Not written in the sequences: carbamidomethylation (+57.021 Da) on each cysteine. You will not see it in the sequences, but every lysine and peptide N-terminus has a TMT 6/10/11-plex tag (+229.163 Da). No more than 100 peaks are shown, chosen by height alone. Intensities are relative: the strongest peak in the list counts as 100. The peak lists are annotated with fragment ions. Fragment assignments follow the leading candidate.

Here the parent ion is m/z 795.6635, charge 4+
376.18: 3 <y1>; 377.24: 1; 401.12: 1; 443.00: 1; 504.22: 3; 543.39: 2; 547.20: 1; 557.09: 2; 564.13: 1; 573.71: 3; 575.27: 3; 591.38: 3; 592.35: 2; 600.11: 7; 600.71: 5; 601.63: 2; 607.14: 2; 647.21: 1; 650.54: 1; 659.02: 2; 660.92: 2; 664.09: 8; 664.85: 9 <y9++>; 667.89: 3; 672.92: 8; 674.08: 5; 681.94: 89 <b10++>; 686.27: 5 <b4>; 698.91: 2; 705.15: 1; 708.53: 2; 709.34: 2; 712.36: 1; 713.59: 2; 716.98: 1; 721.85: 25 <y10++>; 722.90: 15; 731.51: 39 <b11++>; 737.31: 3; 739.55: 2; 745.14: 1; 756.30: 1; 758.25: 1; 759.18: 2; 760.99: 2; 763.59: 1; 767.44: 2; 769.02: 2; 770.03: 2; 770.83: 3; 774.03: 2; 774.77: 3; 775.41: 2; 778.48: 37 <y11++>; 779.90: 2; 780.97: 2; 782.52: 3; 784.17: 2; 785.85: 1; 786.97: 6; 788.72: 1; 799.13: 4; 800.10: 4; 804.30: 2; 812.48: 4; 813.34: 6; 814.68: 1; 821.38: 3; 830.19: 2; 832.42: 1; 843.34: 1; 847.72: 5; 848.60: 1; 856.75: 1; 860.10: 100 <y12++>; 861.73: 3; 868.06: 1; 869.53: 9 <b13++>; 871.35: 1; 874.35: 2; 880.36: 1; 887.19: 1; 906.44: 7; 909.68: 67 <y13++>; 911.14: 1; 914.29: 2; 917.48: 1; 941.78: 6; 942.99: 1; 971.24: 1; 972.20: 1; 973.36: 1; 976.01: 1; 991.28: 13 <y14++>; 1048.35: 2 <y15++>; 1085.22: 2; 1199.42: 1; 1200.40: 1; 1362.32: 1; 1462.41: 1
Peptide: VVEEIN[Deamidated]GNNYVYIDPTQLPYDHK
Match confidence: probable
Not ruled out: none found
PTMs: deamidation on N6 | Monoisotopic mass: 3178.6228 Da | Error: +0.6 ppm | Share of listed intensity explained: 65% | Backbone bonds with an ion: 9 of 22 | Source protein: Mast/stem cell growth factor receptor Kit (Kit, P05532) | Location: 562-584 | Organism: Mus musculus | Measured neutral mass: 3178.625 Da

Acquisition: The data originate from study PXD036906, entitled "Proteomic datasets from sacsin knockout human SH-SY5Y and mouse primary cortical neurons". Sample: Mus musculus. For digestion, trypsin was used. Tandem mass spectra were obtained by CID. Fragment m/z values are accurate only to about 0.5.